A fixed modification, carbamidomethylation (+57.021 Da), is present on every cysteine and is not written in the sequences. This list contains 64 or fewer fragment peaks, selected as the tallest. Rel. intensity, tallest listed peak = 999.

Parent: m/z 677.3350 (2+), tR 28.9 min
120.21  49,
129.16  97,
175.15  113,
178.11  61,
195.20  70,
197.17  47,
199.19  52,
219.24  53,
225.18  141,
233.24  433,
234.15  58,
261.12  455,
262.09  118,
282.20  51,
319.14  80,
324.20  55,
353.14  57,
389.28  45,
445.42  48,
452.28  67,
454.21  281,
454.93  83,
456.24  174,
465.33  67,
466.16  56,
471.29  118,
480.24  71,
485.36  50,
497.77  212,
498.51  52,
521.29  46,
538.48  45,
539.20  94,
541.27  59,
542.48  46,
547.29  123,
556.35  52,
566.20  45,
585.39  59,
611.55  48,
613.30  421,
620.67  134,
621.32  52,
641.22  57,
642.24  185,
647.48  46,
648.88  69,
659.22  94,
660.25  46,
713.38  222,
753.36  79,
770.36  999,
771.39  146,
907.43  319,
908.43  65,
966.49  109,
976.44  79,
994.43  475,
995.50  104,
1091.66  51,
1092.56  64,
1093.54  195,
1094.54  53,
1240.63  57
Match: IFVSHGAGEHSGR
Certainty: confident
Formula: C58H88N20O18
Precursor mass error: -2.3 ppm
Matched intensity: 64%
Backbone bonds with an ion: 11 of 12
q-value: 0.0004
Observed mass: 1352.655 Da
Order not fixed by the main ion series: S11-G12
Annotated peaks: 120.21 -> Imm-F, 175.15 -> y1, 233.24 -> a2, 261.12 -> b2, 319.14 -> y3, 454.21 -> y9++, 456.24 -> y4, 497.77 -> y10++, 547.29 -> y11++, 556.35 -> a5, 585.39 -> y5, 620.67 -> y12++, 641.22 -> b6, 642.24 -> y6, 713.38 -> y7, 753.36 -> y8-NH3, 770.36 -> y8, 771.39 -> y8 M+1, 907.43 -> y9, 908.43 -> y9 M+1, 976.44 -> y10-H2O, 994.43 -> y10, 995.50 -> y10 M+1, 1093.54 -> y11, 1240.63 -> y12

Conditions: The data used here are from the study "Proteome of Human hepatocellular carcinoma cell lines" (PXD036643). organism=Homo sapiens. Sample details: run type: fraction series; strain: HCCLM3; material: cultured cells; health: hepatocellular carcinoma; medium: DMEM with 10% fetal bovine serum; extract: whole-cell lysate tryptic peptides, high-pH reversed-phase fractionated; fraction: 5. Digestion was done with trypsin. The instrument in this experiment was Q Exactive HF; ions were fragmented by HCD. Fragment m/z values are accurate only to about 0.5.